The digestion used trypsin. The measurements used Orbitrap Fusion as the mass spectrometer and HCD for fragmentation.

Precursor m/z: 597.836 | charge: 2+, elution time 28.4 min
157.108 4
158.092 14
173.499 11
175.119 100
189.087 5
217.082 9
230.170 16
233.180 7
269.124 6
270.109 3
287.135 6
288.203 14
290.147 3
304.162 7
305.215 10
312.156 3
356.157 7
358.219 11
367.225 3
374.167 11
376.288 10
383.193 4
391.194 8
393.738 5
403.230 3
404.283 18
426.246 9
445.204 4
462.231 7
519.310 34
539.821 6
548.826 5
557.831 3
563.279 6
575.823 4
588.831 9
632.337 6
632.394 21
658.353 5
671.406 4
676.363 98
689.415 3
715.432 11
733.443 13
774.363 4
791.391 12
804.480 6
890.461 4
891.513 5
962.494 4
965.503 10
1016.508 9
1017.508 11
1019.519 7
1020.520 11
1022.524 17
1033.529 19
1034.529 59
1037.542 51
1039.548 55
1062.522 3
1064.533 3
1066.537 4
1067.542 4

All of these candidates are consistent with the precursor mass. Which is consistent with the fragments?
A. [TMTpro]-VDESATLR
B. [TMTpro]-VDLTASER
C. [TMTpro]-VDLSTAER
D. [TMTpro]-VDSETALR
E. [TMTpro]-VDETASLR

B ([TMTpro]-VDLTASER).

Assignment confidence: 99%
Identified fragments: 175.119 (y1); 304.162 (y2); 391.194 (y3); 462.231 (y4); 563.279 (y5); 676.363 (y6); 791.391 (y7); 404.283 (b1); 519.310 (b2); 632.394 (b3); 733.443 (b4); 804.480 (b5); 891.513 (b6); 157.108 (y1-H2O); 158.092 (y1-NH3); 287.135 (y2-NH3); 374.167 (y3-NH3); 445.204 (y4-NH3); 658.353 (y6-H2O); 774.363 (y7-NH3); 715.432 (b4-H2O); 376.288 (a1); 588.831 (p-H2O++); 189.087 (int SE-CO); 217.082 (int SE); 305.215 (whole tag)